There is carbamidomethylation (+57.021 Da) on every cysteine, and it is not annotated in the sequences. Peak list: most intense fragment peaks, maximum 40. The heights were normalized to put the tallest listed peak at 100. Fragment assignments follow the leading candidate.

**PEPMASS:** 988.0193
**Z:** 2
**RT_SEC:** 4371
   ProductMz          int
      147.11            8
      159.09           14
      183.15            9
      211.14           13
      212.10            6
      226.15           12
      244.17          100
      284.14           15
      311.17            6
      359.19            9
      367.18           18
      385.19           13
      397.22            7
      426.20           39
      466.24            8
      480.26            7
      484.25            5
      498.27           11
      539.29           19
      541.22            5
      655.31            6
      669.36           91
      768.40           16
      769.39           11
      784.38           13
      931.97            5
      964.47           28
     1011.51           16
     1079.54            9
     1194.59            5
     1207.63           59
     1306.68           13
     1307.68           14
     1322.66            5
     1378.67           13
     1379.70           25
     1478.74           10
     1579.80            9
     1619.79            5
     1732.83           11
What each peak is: 147.11: y1 +K; 244.17: y2 +P; 359.19: y3 +D; 669.36: y6 +PNV; 784.38: y7 +D; 1011.51: y9 +NI; 1207.63: y11 +PV; 211.14: b2 +IP; 397.22: b3 +W; 498.27: b4 +T; 768.40: b7 +VGN; 1306.68: b12; 226.15: y2-H2O; 480.26: b4-H2O; 183.15: a2; 212.10: NP internal; 284.14: PW internal; 311.17: NPV internal; 367.18: PWT-H2O internal; 385.19: PWT internal; 426.20: DPNV internal; 484.25: PWTV internal; 655.31: PWTVGN internal; 159.09: immonium W; 1307.68: b12 M+1
ID: IPWTVGNPVNIDPNVDPK
Confidence in the match: 0.99
PTMs: none | Formula: C90H139N23O27 | Calculated monoisotopic mass: 1974.0211 Da | Error: +1.5 ppm | Share of listed intensity explained: 76% | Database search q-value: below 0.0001 | Protein match: Multicopper oxidase (SMACR_03042, A0A8S8ZTW7) | Position in protein: 480-497

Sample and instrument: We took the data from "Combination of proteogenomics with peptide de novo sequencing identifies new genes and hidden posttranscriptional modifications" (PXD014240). Species sampled: Sordaria macrospora. Recorded for this sample: strain: R19027 (wild type); genotype: wild type; genome: PRJNA391581; material: mycelium; time: 7 days; medium: BMM liquid medium; method: trypsin digestion, pH 8. The enzyme used for digestion was trypsin.